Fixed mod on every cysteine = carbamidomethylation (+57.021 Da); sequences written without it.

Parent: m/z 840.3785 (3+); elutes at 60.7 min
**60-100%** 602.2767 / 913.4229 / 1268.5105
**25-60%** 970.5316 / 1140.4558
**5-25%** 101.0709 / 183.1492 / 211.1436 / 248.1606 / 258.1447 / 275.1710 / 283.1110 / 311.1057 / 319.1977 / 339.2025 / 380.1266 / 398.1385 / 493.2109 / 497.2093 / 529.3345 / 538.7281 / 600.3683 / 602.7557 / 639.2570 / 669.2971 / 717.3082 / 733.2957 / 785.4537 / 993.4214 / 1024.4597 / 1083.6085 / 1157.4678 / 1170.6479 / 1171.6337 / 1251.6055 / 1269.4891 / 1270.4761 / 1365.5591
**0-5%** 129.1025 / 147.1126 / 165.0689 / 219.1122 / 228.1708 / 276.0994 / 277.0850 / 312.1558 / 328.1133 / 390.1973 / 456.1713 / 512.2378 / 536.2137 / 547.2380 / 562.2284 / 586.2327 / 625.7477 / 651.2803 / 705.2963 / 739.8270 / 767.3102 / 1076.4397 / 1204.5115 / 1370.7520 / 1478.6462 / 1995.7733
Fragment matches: y1 = 147.11, y2 = 275.17, y3 = 390.20, y5 = 602.28, y6 = 717.31, y8 = 913.42, y11 = 1251.61, b2 = 277.09, b5 = 586.23, b6 = 733.30, b8 = 993.42, b8++ = 497.21, b9 = 1140.46, b10 = 1268.51, b11 = 1365.56, b12 = 1478.65, b12++ = 739.83, y1-H2O = 129.10, y2-NH3 = 258.14, y9-NH3 = 1024.46, y9-H2O++ = 512.24, b6-CH4SO = 669.30, b10-CH4SO = 1204.51, b10-H2O++ = 625.75, PL-CO internal = 183.15, PL internal = 211.14, M(ox)Q internal = 276.10, PVD internal = 312.16, DPD internal = 328.11, QPL internal = 339.20, PDDQ internal = 456.17, PYM(ox)Q internal = 536.21, PVDPDD internal = 639.26, Q immonium = 101.07
Best match: M(ox)EATHFPYM(ox)QPLQPVDPDDQK
Match probability: 0.99
Modified residues: oxidation on M1 and oxidation on M9
Calculated mass: 2518.1145 Da
Precursor error: -0.3 ppm
Cleavages seen: 14 of 20
Order not fixed by the main ion series: M1-E2, A3-H5, P7-Y8, P14-V15, P17-D18
Probable co-eluting peptide: M(ox)YSLSLGQGQAPIATK, 2+, precursor 840.93. Ions: y2 = 248.16, b2 = 311.11, y3 = 319.20, b3 = 398.14, y5 = 529.33, y6 = 600.37, y8 = 785.45, y10 = 970.53, y11 = 1083.61, y12 = 1170.65

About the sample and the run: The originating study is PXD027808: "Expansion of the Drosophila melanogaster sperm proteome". The analysed material came from Drosophila melanogaster. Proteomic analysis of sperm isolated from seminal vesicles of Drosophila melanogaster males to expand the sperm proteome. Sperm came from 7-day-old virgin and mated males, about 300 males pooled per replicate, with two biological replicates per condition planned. Conditions of this sample: strain: w1118; material: sperm from seminal vesicles; time: 7 days old; medium: cornmeal medium. Proteins were digested with trypsin. Recorded on Q Exactive.